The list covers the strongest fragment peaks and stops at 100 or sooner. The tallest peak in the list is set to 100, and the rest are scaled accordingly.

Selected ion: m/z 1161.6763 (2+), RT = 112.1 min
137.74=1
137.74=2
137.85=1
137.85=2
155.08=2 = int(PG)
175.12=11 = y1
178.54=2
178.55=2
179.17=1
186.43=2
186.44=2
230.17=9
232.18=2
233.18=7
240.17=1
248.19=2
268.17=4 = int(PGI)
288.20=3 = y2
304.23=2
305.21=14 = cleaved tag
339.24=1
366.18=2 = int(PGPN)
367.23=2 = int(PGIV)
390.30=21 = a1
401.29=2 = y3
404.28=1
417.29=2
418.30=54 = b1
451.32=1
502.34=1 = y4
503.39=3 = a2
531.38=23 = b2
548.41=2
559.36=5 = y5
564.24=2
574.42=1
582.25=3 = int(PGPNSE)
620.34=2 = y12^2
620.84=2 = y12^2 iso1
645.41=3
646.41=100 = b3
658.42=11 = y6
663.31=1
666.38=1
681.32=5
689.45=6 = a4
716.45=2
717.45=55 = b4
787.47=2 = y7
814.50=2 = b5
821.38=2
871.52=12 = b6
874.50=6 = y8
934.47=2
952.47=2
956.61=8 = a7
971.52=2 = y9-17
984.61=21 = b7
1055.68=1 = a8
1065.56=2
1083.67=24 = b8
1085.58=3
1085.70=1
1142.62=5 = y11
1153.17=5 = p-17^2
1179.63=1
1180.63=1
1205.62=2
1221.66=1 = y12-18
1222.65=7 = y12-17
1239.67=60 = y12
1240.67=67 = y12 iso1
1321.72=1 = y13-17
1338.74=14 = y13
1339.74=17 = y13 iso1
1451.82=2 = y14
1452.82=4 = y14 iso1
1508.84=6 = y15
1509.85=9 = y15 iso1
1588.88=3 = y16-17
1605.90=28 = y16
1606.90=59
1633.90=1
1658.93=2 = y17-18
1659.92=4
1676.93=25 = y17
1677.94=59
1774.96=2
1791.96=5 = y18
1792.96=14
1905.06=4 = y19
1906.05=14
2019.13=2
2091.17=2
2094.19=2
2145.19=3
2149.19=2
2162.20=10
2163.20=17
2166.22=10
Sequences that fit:
* [TMTpro]-LLDAPGIVPGPNSEVGTILR (confidence 99%)
Elemental formula: C98[13C]7H177N25[15N]2O31
Theoretical neutral mass: 2321.3279 Da
Matched intensity: 71%
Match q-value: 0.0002
From protein: Guanine nucleotide-binding protein-like 3-like protein (GNL3L, Q9NVN8)
Order not shown by the fragments: G10-N12

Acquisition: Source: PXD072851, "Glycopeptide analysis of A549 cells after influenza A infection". Conditions of this sample: organism: Homo sapiens; influenza A virus; strain: A549; material: cells; fraction: F13. The proteins had been digested by trypsin. Ion dissociation was performed by HCD.